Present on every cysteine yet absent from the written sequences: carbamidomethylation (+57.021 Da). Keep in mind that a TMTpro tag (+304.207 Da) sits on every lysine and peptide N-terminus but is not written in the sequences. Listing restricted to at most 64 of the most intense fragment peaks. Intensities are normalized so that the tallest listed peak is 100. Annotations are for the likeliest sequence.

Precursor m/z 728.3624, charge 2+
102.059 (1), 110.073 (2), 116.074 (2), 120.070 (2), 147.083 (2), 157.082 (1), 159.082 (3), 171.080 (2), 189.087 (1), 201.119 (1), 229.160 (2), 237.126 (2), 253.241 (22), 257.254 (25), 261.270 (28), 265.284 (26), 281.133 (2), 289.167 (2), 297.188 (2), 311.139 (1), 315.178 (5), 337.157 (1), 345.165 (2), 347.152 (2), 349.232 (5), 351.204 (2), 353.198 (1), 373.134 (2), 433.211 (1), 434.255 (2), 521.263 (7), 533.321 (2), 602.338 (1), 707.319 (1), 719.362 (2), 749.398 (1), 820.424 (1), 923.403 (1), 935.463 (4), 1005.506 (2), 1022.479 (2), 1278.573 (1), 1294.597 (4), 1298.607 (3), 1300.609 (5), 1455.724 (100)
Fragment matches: 521.26 (y5), 707.32 (y7 +AD), 923.40 (y9 +SE), 1022.48 (y10 +V), 434.26 (b1 +E), 533.32 (b2 +V), 749.40 (b4 +SE), 820.42 (b5 +A), 935.46 (b6 +D), 433.21 (y4-NH3), 345.17 (y7-H2O^2+), 602.34 (b3-H2O), 719.36 (parent-H2O^2+), 1455.72 (parent)
Leading candidate: EVSEADATSSR
Confidence in the match: good
Mods: only the fixed ones
Theoretical neutral mass: 1454.7174 Da
Precursor mass error: -4.9 ppm
Matched intensity: 44%
Order taken from the database: S3-E4, A7-R11

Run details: The sample was prepared from Cricetulus griseus. Sample conditions: run type: fraction series; strain: CHO-K1 GS; material: cells; extract: tryptic peptides, high pH reversed-phase fraction; fraction: fraction 1. Proteolysis was carried out with trypsin. For these measurements the instrument was timsTOF Pro.